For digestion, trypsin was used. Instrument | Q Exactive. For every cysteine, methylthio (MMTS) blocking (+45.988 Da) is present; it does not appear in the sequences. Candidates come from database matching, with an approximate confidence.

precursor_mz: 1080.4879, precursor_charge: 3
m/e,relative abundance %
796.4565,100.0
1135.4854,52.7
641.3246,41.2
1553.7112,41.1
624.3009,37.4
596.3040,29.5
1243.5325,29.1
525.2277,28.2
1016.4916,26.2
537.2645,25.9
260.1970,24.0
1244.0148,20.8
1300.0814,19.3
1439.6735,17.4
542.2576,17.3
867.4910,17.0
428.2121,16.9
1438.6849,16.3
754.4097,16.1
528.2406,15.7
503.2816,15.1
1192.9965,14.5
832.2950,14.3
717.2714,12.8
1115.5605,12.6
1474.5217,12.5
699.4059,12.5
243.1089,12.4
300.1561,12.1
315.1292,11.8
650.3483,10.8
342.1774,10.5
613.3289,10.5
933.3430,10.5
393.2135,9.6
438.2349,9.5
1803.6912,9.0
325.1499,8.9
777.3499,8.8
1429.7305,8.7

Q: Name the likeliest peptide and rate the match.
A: LGEQNVITDPDCQNIN[+0.9840]GHEVCAPPVQDIK
How sure: 0.95

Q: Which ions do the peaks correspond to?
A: 260.1970 (y2), 503.2816 (y4), 699.4059 (y6), 796.4565 (y7), 867.4910 (y8), 1016.4916 (y9), 1115.5605 (y10), 1438.6849 (y13), 1553.7112 (y14), 777.3499 (y14++), 1135.4854 (y20++), 1192.9965 (y21++), 1243.5325 (y22++), 1300.0814 (y23++), 300.1561 (b3), 428.2121 (b4), 542.2576 (b5), 641.3246 (b6), 754.4097 (b7), 525.2277 (b5-NH3), 624.3009 (b6-NH3), 613.3289 (a6), 243.1089 (internal QN), 315.1292 (internal GEQ), 342.1774 (internal QNV), 537.2645 (internal PPVQD), 650.3483 (internal PPVQDI), 717.2714 (internal PDCQNI)

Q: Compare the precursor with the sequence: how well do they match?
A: The calculated m/z comes out at 1080.4874, for an error of +0.5 ppm.

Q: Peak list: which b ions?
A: b3, b4, b5, b6 and b7.

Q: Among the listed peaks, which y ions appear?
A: y2, y4, y6, y7, y8, y9, y10, y13, y14, y20, y21, y22 and y23.

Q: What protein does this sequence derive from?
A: CLIP domain-containing serine protease 2-like isoform X1 (LOC103515258, A0A3Q0JAT2), residues 122 to 150.